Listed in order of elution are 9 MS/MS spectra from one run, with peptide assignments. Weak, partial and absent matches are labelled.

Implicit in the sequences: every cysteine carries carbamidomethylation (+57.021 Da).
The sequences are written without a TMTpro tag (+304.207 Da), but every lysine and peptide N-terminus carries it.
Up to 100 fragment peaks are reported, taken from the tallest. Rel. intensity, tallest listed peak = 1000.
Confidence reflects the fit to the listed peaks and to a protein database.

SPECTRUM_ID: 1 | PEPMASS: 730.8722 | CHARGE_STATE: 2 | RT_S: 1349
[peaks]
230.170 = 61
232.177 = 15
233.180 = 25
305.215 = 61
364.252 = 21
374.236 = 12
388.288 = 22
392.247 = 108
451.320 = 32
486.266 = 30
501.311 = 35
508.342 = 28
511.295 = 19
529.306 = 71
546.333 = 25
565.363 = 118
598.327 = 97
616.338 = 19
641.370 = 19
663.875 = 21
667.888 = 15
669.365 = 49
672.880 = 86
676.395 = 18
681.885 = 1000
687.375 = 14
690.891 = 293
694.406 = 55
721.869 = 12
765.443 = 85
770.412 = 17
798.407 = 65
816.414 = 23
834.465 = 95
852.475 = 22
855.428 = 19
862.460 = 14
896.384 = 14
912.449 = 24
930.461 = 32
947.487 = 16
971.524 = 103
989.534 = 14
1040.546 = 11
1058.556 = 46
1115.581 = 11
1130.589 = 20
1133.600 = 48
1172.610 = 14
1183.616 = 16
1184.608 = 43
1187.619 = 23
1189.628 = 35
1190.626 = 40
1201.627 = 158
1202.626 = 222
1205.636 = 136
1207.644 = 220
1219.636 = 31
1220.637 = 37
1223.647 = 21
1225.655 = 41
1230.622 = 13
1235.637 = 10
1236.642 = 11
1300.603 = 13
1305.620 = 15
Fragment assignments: tag ion (305.215), a1 (364.252), b1 (392.247), y1 (451.320), y7-H3PO4 2+ (486.266), a2 (501.311), y2 (508.342), b2-H2O (511.295), b2 (529.306), y3 (565.363), b3-H3PO4 (598.327), b4-H3PO4 (669.365), y4-H2O (676.395), precursor-H3PO4 2+ (681.885), y4 (694.406), precursor-H2O 2+ (721.869), y5 (765.443), b5-H3PO4 (798.407), y6-H3PO4 (834.465), b6-H3PO4 (855.428), b5 (896.384), b7-H3PO4 (912.449), y7-H3PO4 (971.524)
Possible identities:
* SHS[Phospho]AEGGK	98%
Modifications: phosphorylation on S3 | Theoretical neutral mass: 1459.7318 Da | Neutral mass: 1459.730 Da

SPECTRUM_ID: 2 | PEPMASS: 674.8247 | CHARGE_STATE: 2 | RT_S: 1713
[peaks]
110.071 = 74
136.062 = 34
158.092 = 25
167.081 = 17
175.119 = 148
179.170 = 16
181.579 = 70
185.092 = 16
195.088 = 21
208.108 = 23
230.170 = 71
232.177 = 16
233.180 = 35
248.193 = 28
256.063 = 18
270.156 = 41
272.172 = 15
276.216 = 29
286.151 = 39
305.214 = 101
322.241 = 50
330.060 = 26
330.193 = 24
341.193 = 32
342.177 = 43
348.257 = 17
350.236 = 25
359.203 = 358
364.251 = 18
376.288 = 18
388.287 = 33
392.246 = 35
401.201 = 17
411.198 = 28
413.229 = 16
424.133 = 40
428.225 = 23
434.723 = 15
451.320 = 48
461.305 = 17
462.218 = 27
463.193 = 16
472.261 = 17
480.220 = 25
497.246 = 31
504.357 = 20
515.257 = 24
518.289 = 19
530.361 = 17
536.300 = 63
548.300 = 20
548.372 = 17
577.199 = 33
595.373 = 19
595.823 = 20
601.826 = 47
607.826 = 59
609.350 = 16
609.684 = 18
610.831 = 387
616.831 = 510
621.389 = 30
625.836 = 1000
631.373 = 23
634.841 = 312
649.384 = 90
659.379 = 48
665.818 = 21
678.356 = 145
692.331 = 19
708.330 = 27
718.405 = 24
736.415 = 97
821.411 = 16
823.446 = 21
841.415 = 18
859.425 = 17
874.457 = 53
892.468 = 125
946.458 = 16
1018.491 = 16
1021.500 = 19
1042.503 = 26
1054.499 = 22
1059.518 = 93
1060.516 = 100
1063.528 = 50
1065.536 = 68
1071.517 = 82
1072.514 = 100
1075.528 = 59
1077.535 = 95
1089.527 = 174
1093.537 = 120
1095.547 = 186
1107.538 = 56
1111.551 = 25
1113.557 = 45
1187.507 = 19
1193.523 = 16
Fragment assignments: y1-NH3 (158.092), y1 (175.119), tag ion (305.214), y3-H2O (341.193), y3-NH3 (342.177), y3 (359.203), a1 (364.251), b1 (392.246), y4-H3PO4 (428.225), y5-H3PO4 (515.257), b3-H2O (518.289), b3 (536.300), a4 (621.389), precursor-H3PO4 2+ (625.836), b4-H2O (631.373), b4 (649.384), precursor-H2O 2+ (665.818), b5-H2O (718.405), b5 (736.415), b6 (823.446), y9-H3PO4 (859.425), b7-H3PO4 (892.468)
Possible identities:
* SGSISSS[Phospho]PSR	99%
Modifications: phosphorylation on S7 | Theoretical neutral mass: 1347.6356 Da | Neutral mass: 1347.635 Da

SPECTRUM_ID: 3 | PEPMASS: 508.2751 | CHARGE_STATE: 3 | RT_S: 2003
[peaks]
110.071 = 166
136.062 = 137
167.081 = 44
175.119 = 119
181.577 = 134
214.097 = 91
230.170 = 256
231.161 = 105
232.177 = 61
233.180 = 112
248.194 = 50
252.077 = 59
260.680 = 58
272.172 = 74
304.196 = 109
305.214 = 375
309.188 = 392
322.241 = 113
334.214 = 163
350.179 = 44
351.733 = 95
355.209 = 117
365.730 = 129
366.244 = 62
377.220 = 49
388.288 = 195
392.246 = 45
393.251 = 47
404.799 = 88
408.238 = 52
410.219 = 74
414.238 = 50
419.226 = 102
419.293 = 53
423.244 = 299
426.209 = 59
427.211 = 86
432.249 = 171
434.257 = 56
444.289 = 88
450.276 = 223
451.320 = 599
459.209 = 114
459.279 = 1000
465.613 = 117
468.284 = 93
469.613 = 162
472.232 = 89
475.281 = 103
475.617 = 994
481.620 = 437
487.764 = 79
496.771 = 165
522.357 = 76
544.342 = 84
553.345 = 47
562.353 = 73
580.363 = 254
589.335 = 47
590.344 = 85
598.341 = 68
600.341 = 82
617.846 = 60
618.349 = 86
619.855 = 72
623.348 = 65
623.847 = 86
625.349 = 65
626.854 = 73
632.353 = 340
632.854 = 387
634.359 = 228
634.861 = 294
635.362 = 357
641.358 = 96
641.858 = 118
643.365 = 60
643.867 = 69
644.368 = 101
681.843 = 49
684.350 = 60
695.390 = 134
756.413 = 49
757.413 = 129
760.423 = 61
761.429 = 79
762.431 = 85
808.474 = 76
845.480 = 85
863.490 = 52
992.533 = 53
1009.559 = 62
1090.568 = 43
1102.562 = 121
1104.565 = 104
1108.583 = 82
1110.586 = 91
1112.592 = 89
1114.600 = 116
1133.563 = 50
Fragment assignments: b1 2+ (231.161), tag ion (305.214), b3-H3PO4 2+ (309.188), b4-H3PO4 2+ (365.730), b5-H3PO4 2+ (423.244), y1 (451.320), b5 2+ (472.232), precursor-H3PO4 3+ (475.617), b6-H3PO4 2+ (487.764), y2-H2O (562.353), y2 (580.363), y3 (695.390), y4 (808.474), b5-H3PO4 (845.480)
Possible identities:
* RSS[Phospho]LDEK	85%
* RS[Phospho]SLDEK	15%
Modifications: phosphorylation on S3 | Theoretical neutral mass: 1521.8049 Da | Neutral mass: 1521.803 Da

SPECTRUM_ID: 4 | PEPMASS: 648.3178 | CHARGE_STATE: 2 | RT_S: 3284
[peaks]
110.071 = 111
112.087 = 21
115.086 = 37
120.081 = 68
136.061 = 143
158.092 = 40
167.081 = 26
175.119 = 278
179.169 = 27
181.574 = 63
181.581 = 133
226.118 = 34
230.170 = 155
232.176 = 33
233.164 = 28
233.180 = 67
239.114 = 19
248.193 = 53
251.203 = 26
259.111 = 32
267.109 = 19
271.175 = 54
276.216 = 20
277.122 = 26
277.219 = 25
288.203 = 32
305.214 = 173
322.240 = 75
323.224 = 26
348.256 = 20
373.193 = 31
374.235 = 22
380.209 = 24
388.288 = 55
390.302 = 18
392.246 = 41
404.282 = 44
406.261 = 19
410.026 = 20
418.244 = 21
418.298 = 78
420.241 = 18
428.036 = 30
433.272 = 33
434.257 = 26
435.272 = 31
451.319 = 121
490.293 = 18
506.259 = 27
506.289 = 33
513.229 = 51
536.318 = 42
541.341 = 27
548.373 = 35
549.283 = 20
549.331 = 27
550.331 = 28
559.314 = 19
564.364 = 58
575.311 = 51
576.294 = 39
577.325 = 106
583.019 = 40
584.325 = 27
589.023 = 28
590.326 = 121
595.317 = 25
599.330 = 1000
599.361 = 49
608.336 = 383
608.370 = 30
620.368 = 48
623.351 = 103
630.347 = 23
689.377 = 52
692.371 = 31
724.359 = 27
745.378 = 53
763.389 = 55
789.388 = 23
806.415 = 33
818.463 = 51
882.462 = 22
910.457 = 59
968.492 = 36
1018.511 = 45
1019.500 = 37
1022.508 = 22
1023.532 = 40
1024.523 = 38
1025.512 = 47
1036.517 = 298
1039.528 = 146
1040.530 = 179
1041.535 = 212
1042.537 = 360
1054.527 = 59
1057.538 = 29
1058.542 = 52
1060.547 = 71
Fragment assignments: immonium R-NH3 (112.087), immonium F (120.081), y1-NH3 (158.092), y1 (175.119), y2-NH3 (271.175), y2 (288.203), tag ion (305.214), b1 (392.246), y3-NH3 (418.244), y3 (435.272), b2 (506.289), y4 (536.318), b3-H3PO4 (575.311), precursor-H3PO4 2+ (599.330), y5 (623.351), y6-H3PO4 (692.371), b5-H3PO4 (763.389), y7-H3PO4 (806.415), b6-H3PO4 (910.457)
Possible identities:
* SNS[Phospho]STFIR	95%
Modifications: phosphorylation on S3 | Theoretical neutral mass: 1294.6243 Da | Neutral mass: 1294.621 Da

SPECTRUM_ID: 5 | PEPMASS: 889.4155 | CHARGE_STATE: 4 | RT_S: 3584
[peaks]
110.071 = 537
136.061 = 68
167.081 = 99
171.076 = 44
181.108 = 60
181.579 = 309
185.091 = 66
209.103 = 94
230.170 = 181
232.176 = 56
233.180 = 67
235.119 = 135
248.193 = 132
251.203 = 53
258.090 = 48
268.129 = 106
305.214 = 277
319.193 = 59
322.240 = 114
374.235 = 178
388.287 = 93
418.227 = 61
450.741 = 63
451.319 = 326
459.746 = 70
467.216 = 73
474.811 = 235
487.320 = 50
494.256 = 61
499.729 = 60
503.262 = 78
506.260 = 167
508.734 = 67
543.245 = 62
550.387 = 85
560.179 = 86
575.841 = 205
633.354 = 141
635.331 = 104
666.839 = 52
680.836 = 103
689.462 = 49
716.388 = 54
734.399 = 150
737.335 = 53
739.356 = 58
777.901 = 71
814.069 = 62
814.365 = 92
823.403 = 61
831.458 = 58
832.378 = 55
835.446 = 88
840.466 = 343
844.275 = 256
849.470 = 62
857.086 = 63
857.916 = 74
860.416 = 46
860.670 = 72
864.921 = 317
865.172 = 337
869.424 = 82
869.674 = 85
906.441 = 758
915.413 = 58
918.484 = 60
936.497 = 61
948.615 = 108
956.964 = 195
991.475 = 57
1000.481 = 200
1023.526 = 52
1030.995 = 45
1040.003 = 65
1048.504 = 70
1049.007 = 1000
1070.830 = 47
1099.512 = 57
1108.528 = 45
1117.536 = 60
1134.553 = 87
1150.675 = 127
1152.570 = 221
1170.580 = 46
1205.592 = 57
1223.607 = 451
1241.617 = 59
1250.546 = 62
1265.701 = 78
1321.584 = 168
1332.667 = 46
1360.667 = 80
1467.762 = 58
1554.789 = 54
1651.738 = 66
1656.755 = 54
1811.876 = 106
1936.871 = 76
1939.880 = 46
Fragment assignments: immonium H (110.071), int PS-H2O (167.081), int AH-CO (181.108), int PS (185.091), int AH (209.103), int HP (235.119), int PC (258.090), tag ion (305.214), y1 (451.319), y5 2+ (474.811), y2 (550.387), y7 2+ (575.841), y8 2+ (633.354), b4-H3PO4 (635.331), b11-H3PO4 2+ (680.836), y3-NH3 (689.462), y11 2+ (777.901), b5-H2O (814.365), b14-H3PO4 2+ (823.403), b5 (832.378), b6-H3PO4 (835.446), y12 2+ (857.916), precursor-H3PO4 4+ (864.921), precursor-H3PO4 4+ iso1 (865.172), y13 2+ (906.441), b6-H2O (915.413), b7-H3PO4 (936.497), y5 (948.615), y14 2+ (956.964), y15-H2O 2+ (991.475), y15 2+ (1000.481), b8-H3PO4 (1023.526), y16-H2O 2+ (1040.003), y16 2+ (1049.007), y17-H2O 2+ (1108.528), y17 2+ (1117.536), y7 (1150.675), b9-H3PO4 (1152.570), b10-H3PO4 (1223.607), b9 (1250.546), y8 (1265.701), b10 (1321.584), b11-H3PO4 (1360.667), y10 (1467.762), y11 (1554.789), y13 (1811.876)
Possible identities:
* S[Phospho]SSSVTTSEAHPSTPCSSDDSDLERVK	90%
* SSS[Phospho]SVTTSEAHPSTPCSSDDSDLERVK	5%
Modifications: phosphorylation on S1 | Theoretical neutral mass: 3553.6377 Da | Neutral mass: 3553.633 Da

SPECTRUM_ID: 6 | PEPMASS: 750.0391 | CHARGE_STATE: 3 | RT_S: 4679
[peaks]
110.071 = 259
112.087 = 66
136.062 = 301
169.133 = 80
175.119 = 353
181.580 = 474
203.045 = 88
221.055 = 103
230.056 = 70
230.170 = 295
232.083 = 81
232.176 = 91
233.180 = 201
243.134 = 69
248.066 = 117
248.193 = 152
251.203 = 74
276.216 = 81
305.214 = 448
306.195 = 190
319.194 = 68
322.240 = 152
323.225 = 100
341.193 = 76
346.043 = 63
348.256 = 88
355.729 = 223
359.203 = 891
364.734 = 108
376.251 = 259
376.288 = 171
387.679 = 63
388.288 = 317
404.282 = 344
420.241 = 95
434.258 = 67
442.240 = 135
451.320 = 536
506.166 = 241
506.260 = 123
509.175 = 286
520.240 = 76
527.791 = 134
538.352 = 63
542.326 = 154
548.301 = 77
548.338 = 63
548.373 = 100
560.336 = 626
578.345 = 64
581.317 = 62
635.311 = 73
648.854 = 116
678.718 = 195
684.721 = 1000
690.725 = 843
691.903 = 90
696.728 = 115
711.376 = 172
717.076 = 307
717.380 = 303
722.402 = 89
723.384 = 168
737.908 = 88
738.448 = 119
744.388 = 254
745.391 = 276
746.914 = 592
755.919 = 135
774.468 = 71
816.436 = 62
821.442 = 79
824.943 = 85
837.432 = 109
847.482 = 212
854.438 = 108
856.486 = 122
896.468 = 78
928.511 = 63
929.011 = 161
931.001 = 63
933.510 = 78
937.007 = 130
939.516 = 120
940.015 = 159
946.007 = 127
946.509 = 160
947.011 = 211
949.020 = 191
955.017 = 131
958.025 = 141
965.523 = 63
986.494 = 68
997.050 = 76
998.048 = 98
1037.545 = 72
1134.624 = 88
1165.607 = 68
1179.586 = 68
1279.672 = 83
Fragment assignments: immonium R-NH3 (112.087), y1 (175.119), tag ion (305.214), y3-H2O (341.193), y3 (359.203), a1 (376.288), b1 (404.282), y4-H3PO4 (442.240), y9-H3PO4 2+ (527.791), b3-H3PO4 (560.336), y11-H3PO4 2+ (648.854), precursor-H3PO4 3+ (717.380), y13-H3PO4 2+ (746.914), b5 (854.438), b13-H3PO4 2+ (896.468), b8-H2O (1179.586)
Possible identities:
* VSS[Phospho]PVLETVQQRT[Phospho]PSR	75%
* VSS[Phospho]PVLET[Phospho]VQQRTPSR	5%
* VS[Phospho]SPVLETVQQRT[Phospho]PSR	5%
Neutral mass: 2247.095 Da

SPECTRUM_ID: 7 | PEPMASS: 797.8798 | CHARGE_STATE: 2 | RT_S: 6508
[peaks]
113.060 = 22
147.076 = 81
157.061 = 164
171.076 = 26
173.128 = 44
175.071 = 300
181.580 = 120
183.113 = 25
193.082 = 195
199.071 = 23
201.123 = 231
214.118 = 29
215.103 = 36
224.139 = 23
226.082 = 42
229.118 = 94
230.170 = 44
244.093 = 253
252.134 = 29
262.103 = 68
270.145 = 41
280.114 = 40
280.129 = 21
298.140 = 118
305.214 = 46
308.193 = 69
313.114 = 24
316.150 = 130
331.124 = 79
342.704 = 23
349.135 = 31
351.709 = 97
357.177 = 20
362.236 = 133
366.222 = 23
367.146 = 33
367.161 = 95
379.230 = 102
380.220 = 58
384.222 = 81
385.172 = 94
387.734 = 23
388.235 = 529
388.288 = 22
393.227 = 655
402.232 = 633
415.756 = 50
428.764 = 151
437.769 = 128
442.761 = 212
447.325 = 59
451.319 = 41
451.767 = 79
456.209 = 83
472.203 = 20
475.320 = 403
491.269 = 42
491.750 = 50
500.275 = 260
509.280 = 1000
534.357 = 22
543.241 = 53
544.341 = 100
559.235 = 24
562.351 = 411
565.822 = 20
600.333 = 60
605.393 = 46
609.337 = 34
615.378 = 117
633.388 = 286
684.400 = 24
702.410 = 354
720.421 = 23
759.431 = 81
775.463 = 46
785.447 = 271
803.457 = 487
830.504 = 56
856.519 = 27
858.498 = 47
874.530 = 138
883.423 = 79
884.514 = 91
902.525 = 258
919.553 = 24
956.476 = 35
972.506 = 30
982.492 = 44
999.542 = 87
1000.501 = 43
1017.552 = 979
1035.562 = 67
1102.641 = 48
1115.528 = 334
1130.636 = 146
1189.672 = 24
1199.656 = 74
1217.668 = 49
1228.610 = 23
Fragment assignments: y2-H2O (175.071), y2 (193.082), y3-H2O (262.103), y3 (280.114), int TVD-H2O (298.140), tag ion (305.214), int TVD (316.150), y4-H2O (349.135), b1 (362.236), y4 (367.146), a2 (447.325), b2 (475.320), a3 (534.357), b3-H2O (544.341), b3 (562.351), a4 (605.393), b4-H2O (615.378), b4 (633.388), b5-H3PO4 (702.410), b6-H3PO4 (803.457), b6-H2O (883.423), b7-H3PO4 (902.525), a7 (972.506), b7-H2O (982.492), b7 (1000.501), b8-H3PO4 (1017.552), b8 (1115.528), b9-H3PO4 (1130.636), b10-H3PO4 (1217.668), b9 (1228.610)
Possible identities:
* GLSAS[Phospho]TVDLSSSS	90%
* GLSAST[Phospho]VDLSSSS	10%
Modifications: phosphorylation on S5 | Theoretical neutral mass: 1593.7460 Da | Neutral mass: 1593.745 Da

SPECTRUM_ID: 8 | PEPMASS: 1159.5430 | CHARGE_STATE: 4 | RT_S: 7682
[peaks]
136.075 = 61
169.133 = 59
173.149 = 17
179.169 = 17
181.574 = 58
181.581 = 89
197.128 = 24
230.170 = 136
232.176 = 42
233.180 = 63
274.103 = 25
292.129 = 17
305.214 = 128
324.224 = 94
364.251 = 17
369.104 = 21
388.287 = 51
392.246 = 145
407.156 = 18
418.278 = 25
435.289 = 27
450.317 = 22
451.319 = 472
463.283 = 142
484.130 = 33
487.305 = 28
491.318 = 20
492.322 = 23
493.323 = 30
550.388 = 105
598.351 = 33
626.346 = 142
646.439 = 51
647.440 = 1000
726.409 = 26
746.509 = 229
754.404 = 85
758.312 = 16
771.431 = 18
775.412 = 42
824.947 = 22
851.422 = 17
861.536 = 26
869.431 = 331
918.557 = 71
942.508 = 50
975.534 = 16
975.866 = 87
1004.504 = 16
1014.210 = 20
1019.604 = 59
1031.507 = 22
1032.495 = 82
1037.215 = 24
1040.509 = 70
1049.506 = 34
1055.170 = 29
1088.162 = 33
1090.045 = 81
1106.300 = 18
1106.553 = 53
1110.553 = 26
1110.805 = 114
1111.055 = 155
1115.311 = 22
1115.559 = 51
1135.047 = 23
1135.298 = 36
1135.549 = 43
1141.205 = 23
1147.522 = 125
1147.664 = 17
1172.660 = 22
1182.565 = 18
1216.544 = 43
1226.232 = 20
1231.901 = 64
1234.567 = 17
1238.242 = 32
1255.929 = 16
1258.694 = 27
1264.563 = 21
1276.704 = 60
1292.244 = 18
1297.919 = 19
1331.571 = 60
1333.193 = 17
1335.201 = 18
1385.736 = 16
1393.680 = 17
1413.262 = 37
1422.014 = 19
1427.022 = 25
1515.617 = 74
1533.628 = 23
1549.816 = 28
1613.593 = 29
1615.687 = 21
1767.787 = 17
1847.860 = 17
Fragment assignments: immonium Y (136.075), int VP-CO (169.133), int VP (197.128), int TGD (274.103), int YQ (292.129), tag ion (305.214), y3 2+ (324.224), a1 (364.251), b1 (392.246), int YQD (407.156), a2 (435.289), y1 (451.319), b2 (463.283), y2 (550.388), a3 (598.351), b3 (626.346), y3 (647.440), a4 (726.409), y4 (746.509), b4 (754.404), b5-H2O (851.422), y5 (861.536), b5 (869.431), y6 (918.557), y19 3+ (942.508), y20 3+ (975.534), a6 (1004.504), y7 (1019.604), b6 (1032.495), precursor-H3PO4 4+ (1135.047), precursor-H3PO4 4+ iso1 (1135.298), precursor-H3PO4 4+ iso2 (1135.549), b7 (1147.522), y8 (1147.664), b8-H3PO4 (1216.544), y9-H2O (1258.694), y9 (1276.704), b9-H3PO4 (1331.571), y19 2+ (1413.262), b11-H3PO4 (1613.593)
Possible identities:
* SAYQDYDS[Phospho]DS[Phospho]DVPEELKRDYVDEQTGDVPVK	65%
* SAYQDYDS[Phospho]DSDVPEELKRDY[Phospho]VDEQTGDVPVK	25%
* SAYQDYDSDS[Phospho]DVPEELKRDY[Phospho]VDEQTGDVPVK	10%
Neutral mass: 4634.143 Da

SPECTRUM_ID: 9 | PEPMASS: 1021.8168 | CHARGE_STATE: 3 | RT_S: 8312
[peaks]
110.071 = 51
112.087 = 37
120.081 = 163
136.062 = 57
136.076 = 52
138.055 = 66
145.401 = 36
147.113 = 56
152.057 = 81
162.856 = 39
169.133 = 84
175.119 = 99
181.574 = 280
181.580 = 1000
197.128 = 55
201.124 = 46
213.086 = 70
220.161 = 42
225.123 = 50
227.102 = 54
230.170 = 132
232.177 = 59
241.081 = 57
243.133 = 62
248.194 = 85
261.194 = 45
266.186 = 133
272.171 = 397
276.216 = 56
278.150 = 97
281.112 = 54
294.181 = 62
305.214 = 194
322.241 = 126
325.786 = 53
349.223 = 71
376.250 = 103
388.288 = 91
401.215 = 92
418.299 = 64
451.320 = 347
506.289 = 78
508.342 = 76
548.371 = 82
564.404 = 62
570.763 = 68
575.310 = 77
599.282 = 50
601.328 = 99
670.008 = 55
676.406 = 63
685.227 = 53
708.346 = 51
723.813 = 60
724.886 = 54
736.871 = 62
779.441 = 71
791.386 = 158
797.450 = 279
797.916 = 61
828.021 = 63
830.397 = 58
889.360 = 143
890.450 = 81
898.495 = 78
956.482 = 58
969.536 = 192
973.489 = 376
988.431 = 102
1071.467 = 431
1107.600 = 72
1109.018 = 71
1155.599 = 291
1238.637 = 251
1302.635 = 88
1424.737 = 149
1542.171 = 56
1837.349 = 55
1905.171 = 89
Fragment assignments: immonium R-NH3 (112.087), y1 (175.119), y2 (272.171), int PPV (294.181), tag ion (305.214), y3 (401.215), b2 (506.289), b3-H3PO4 (575.310), y5 (601.328), y7-H2O (779.441), b5-H3PO4 (791.386), y7 (797.450), b5 (889.360), b6-H3PO4 (890.450), y8 (898.495), y9 (969.536), b6 (988.431), b7-H3PO4 (1071.467), y11 (1155.599), y12-CH4SO (1238.637), y12 (1302.635), y14-CH4SO (1424.737)
Possible identities:
* SNS[Phospho]SEVT[Phospho]PPVLSVM[Oxidation]GEATPVSIEPR	60%
* SNSS[Phospho]EVT[Phospho]PPVLSVM[Oxidation]GEATPVSIEPR	35%
Neutral mass: 3062.429 Da

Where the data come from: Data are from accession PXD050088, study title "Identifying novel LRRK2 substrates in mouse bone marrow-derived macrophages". Organism of origin: Mus musculus. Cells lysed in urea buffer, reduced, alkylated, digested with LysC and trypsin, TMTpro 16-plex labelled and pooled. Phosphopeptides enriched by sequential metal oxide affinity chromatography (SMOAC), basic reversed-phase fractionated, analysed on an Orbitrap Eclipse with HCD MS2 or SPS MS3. The protease used was trypsin. The instrument was Orbitrap Eclipse, and the fragmentation method was HCD.